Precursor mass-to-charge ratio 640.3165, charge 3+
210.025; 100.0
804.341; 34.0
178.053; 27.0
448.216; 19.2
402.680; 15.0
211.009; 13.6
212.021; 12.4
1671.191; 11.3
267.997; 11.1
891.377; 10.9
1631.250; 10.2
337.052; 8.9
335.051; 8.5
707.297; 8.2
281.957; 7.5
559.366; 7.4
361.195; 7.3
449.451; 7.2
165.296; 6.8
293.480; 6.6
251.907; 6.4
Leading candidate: LSLQTVDGTLSPSGN[+0.9840]SGER
Confidence in the match: 60%
Neutral mass: 1917.928 Da
Peaks accounted for:
448.216 y4
707.297 y7
804.341 y8
402.680 y8++
891.377 y9

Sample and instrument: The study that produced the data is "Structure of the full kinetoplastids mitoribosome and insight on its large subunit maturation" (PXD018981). Species listed for the study: Leishmania tarentolae and Trypanosoma cruzi cruzi. Proteins were proteolysed with trypsin. Instrument | Q Exactive.